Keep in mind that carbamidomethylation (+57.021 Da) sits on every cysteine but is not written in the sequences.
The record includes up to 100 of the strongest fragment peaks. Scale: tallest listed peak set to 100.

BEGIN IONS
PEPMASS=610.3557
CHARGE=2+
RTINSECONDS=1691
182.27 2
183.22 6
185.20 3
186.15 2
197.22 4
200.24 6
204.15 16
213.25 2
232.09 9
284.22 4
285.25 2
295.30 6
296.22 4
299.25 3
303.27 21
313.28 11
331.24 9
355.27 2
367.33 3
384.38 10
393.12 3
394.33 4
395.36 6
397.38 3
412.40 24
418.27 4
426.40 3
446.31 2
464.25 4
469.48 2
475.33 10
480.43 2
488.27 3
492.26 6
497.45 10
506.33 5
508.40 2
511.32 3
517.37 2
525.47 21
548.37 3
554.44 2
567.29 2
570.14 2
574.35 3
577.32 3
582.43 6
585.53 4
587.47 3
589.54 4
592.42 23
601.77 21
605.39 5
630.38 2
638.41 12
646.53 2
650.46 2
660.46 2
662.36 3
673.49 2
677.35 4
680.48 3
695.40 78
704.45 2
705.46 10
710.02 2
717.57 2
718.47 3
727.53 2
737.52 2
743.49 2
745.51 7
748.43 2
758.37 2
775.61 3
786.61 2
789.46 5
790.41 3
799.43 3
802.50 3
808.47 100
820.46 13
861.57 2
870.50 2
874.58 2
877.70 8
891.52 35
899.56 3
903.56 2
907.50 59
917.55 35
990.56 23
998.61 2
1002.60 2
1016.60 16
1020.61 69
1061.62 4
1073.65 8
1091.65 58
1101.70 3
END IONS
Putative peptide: KALVIGYGDVGK (confidence 99%)
Mods: none
Formula: C56H94N14O16
Mass error: -0.3 ppm
Explained intensity: 66%
Observed mass: 1218.697 Da
Residues whose order the peaks leave open: G11-K12
Peak annotations: 183.22 b2-NH3; 200.24 b2; 204.15 y2; 295.30 b3-H2O; 303.27 y3; 313.28 b3; 384.38 a4; 394.33 b4-H2O; 395.36 b4-NH3; 412.40 b4; 418.27 y4; 475.33 y5; 497.45 a5; 508.40 b5-NH3; 525.47 b5; 582.43 b6; 638.41 y6; 677.35 y7-H2O; 695.40 y7; 727.53 b7-H2O; 745.51 b7; 802.50 b8; 808.47 y8; 899.56 b9-H2O; 907.50 y9; 917.55 b9; 998.61 b10-H2O; 1002.60 y10-H2O; 1016.60 b10; 1020.61 y10; 1091.65 y11

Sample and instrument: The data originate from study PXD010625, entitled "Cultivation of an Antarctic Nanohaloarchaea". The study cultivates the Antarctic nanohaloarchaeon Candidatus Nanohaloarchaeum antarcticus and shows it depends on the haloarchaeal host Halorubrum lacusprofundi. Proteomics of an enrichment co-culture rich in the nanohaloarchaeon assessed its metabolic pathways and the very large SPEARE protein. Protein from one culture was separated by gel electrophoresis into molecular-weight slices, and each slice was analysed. Experimental condition: run type: fraction series; organism: Candidatus Nanohaloarchaeum antarcticus with Halorubrum lacusprofundi (enrichment co-culture); material: cells (whole cell protein extract); extract: SDS-PAGE gel slice, in-gel trypsin digest; fraction: gel slice below 52 kDa. Proteins were cut into peptides with trypsin. Measured on Orbitrap Fusion Lumos. Fragment tolerance: 0.5 m/z.